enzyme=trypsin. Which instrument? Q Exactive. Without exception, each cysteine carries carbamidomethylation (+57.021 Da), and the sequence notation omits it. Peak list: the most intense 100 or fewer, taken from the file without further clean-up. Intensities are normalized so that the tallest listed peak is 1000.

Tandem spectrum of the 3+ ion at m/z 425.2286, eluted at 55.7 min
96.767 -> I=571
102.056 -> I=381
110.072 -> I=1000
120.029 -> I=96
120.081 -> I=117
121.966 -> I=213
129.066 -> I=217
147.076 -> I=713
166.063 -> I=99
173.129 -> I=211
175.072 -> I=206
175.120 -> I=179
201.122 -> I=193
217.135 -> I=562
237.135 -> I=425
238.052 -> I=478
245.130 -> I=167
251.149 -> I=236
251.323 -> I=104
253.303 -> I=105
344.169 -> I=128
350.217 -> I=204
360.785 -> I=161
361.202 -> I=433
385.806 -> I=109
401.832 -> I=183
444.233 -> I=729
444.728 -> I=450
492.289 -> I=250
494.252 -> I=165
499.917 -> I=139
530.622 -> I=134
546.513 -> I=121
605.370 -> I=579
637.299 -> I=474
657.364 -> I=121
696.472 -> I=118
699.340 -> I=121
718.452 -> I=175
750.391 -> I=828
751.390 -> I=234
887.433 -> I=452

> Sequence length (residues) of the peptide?
Residues: 10.

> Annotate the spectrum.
{"175.12": "y1", "361.20": "y2", "750.39": "y5", "444.23": "y6^2+", "175.07": "b2", "344.17": "y2-NH3", "147.08": "a2", "102.06": "E immonium", "110.07": "H immonium", "120.08": "F immonium", "751.39": "y5 iso1"}

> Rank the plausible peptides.
SSIVHLFEWR 0.99